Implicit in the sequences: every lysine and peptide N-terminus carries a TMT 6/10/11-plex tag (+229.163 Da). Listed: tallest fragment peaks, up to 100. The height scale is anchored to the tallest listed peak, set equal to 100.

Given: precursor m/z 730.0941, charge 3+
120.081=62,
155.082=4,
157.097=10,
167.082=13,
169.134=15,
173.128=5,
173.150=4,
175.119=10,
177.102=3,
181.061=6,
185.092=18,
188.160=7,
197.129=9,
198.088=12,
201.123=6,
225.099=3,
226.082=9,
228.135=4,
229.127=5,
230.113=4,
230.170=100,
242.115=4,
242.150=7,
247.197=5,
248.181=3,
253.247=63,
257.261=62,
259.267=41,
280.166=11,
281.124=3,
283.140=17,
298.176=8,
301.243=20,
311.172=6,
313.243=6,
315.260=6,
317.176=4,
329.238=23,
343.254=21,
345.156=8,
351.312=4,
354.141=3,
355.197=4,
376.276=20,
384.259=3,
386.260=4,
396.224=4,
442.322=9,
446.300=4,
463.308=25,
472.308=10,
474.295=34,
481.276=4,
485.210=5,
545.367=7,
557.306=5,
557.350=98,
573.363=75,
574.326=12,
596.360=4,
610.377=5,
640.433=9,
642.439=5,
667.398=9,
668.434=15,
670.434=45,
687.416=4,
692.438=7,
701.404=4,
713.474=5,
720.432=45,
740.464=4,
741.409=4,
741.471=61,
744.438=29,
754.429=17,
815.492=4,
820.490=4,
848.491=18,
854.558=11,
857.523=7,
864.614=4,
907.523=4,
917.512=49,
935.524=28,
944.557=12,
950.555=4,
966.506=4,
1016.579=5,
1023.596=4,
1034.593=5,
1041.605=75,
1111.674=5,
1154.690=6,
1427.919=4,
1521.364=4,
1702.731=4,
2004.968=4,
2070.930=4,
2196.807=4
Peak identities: 230.170 = cleaved tag | 573.363 = b(3) | 1041.605 = y(11) | 120.081 = Imm-F | 917.512 = b(6)-18 | 720.432 = b(4) | 474.295 = b(2) | 744.438 = y(8) | 935.524 = b(6) | 343.254 = b(1) | 848.491 = b(5) | 574.326 = y(6) | 944.557 = y(10) | 280.166 = internal-LPS-18 | 175.119 = y(1) | 298.176 = internal-LPS | 692.438 = a(4) | 242.150 = internal-IGA | 857.523 = y(9) | 545.367 = a(3) | 315.260 = a(1) | 1154.690 = y(12) | 1016.579 = b(7)-18 | 229.127 = y(2)-17 | 1034.593 = b(7) | 557.306 = y(6)-17 | 687.416 = y(7) | 355.197 = internal-PSIG | 446.300 = a(2) | 1023.596 = y(11)-18 | 907.523 = a(6) | 228.135 = internal-GIG
Proposed peptide: LMVFQSVLPSIGIGALSAR
Match confidence: 99%
Other possibilities: none
Modified residues: only the fixed ones
Error: -2.2 ppm
Intensity explained: 45%
Species: Pisum sativum
Precursor neutral mass: 2187.260 Da
Residues whose order the peaks leave open: G14-A18

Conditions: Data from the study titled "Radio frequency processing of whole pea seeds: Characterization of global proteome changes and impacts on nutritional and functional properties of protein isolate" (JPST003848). The sample originates from Lathyrus oleraceus subsp. oleraceus. Sample conditions: material: seed protein isolate. Proteins were cut into peptides with trypsin. Mass spectrometer: Q Exactive.